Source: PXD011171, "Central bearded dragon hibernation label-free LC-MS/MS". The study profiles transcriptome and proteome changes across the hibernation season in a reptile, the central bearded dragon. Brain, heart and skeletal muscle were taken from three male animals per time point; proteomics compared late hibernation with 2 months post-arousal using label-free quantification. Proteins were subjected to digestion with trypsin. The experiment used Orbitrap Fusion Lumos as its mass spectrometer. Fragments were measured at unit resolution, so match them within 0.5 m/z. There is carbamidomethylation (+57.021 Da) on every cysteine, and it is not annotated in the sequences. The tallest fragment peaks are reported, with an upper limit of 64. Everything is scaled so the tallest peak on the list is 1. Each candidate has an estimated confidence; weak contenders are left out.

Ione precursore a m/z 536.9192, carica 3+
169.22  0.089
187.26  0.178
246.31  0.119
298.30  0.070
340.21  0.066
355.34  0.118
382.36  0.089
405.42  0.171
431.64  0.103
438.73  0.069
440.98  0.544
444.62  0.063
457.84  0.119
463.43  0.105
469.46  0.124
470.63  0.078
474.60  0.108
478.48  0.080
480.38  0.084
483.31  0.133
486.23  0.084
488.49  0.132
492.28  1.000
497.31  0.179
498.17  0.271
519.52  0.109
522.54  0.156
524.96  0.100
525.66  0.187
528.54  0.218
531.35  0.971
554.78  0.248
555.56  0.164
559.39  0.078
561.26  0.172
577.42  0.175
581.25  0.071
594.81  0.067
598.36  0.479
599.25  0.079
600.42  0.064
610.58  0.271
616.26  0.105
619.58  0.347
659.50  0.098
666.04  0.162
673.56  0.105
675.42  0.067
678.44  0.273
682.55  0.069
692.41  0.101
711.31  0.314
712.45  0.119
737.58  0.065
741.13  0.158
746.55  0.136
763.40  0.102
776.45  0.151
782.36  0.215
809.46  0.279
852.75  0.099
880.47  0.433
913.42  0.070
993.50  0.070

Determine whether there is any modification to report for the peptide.
None.

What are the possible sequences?
* QGGEEDIAMTHGHKV (prob. 0.99)

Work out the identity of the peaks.
246.31 [y2] | 405.42 [y7^2+] | 440.98 [y8^2+] | 483.31 [b5-H2O] | 497.31 [y9^2+] | 498.17 [b14^3+] | 531.35 [prec-H2O^3+] | 554.78 [y10^2+] | 559.39 [y5-H2O] | 577.42 [y5] | 598.36 [b6-H2O] | 616.26 [b6] | 619.58 [y11^2+] | 673.56 [b13-H2O^2+] | 678.44 [y6] | 682.55 [b13^2+] | 711.31 [b7-H2O] | 737.58 [b14-H2O^2+] | 741.13 [y14^2+] | 746.55 [b14^2+] | 782.36 [b8-H2O] | 809.46 [y7] | 880.47 [y8] | 913.42 [b9-H2O] | 993.50 [y9]

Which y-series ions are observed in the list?
y2, y5, y6, y7, y8, y9, y10, y11 and y14.

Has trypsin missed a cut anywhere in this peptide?
The enzyme failed to cut after K14, giving a count of 1.

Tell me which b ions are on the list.
b6, b13 and b14.

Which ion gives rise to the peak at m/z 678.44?
The peak at m/z 678.44 is assigned to y6, which represents the last 6 residues (THGHKV), charge 1+.